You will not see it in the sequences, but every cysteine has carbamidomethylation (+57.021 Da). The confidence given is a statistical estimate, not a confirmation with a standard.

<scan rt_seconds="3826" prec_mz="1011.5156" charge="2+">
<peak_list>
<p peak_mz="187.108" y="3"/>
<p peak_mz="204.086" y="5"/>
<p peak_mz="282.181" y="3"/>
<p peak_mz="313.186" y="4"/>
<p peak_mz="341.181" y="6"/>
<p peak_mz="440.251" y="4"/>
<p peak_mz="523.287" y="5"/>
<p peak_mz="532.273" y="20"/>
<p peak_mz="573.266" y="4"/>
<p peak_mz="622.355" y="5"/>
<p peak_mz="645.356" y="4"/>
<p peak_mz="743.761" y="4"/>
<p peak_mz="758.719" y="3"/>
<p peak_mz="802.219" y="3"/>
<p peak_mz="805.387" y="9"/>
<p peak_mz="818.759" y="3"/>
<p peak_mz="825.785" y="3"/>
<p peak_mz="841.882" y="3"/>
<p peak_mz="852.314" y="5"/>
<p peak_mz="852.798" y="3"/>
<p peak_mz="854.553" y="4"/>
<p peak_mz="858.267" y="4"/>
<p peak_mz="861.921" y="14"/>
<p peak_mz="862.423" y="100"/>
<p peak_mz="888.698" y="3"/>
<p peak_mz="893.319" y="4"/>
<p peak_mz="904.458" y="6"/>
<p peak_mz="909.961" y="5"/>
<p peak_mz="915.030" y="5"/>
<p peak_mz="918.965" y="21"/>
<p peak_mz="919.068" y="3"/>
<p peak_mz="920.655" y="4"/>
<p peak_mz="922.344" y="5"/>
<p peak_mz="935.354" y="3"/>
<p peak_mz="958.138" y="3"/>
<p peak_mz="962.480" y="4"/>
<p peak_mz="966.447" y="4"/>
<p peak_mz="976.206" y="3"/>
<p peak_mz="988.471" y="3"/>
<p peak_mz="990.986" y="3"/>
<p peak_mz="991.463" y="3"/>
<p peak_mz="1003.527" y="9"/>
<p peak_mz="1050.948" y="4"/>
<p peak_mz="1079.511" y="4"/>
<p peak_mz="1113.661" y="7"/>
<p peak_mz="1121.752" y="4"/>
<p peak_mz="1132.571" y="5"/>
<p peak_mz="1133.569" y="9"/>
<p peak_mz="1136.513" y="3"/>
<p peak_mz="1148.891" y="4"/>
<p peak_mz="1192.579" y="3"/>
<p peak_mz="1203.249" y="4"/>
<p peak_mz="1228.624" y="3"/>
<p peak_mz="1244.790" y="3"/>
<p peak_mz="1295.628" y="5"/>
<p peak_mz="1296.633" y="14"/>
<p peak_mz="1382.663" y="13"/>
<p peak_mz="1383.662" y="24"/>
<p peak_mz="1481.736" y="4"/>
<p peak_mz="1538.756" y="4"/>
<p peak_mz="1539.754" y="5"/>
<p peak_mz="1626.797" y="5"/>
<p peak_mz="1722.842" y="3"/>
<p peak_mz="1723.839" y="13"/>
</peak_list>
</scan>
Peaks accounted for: y6 (532.273), y7 +L (645.356), y8 +C (805.387), y9 +V (904.458), y10 +V (1003.527), y11 +E (1132.571), y12 +Y (1295.628), y13 +S (1382.663), y14 +V (1481.736), y15 +G (1538.756), y17 +PS (1722.842), y17++ (861.921), b2 +VS (187.108), y18-NH3++ (909.961), b3-H2O (282.181), b6-H2O (523.287), b7-H2O (622.355), int(PSGV) (341.181), y15 isotope (1539.754)
Putative peptide: VSLPSGVSYEVVCLPSGGSK
Estimated probability: 0.99
Precursor error: +1.3 ppm
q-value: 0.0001
Species: Toxoplasma gondii
Measured neutral mass: 2021.017 Da

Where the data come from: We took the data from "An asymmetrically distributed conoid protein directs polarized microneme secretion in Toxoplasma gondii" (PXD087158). The biological material was derived from Toxoplasma gondii ME49. Conditions of this sample: extract: streptavidin enrichment of biotinylated proteins, in-gel tryptic digest. Protease for the digest: trypsin.